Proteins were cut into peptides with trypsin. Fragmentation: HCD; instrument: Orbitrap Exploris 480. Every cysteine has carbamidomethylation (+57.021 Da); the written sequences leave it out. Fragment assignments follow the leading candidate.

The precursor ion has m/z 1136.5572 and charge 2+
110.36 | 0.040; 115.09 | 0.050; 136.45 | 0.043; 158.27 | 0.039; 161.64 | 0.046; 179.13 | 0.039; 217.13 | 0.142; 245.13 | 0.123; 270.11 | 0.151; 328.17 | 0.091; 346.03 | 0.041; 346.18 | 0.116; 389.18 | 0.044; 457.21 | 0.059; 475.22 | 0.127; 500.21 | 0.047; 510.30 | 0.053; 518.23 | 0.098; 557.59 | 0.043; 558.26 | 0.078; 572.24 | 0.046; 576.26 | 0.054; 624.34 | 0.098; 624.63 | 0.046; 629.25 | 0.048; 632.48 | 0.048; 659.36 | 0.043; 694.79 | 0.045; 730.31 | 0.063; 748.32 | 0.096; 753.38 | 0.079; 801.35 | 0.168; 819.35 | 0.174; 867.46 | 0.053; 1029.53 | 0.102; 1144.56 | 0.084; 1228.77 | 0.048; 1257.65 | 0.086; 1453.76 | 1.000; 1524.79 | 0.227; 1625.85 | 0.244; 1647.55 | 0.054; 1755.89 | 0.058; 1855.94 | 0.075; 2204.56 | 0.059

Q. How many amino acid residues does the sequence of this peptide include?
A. It has 20 residues.

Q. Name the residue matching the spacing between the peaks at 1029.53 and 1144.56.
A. The observed gap, 115.03, agrees with the residue mass of aspartate (D), 115.03.

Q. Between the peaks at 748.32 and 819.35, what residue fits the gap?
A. The match is alanine (A): gap 71.03, residue mass 71.04.

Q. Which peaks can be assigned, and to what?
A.
- y(4), 510.30
- y(5) +N, 624.34
- y(6) +E, 753.38
- y(8) +YL, 1029.53
- y(9) +D, 1144.56
- y(10) +L, 1257.65
- y(12) +PV, 1453.76
- y(13) +A, 1524.79
- y(14) +T, 1625.85
- y(16) +TE, 1855.94
- b(3) +GDP, 270.11
- b(5) +FT, 518.23
- b(7) +ET, 748.32
- b(8) +A, 819.35
- b(5)-18, 500.21
- b(6)-18, 629.25
- b(7)-18, 730.31
- b(8)-18, 801.35
- internal-PF-28, 217.13
- internal-PF, 245.13
- internal-PFT-18, 328.17
- internal-PFT, 346.18
- internal-PFTE, 475.22

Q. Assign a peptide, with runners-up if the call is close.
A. GDPFTETAPVLDYLENSLYK (prob. 99%)

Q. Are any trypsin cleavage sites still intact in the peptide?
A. No, none.

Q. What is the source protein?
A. GST N-terminal domain-containing protein (HID58_044956, A0ABQ8AT49, Brassica napus), residues 410 to 429 (not unique: other genes encoding it, 2).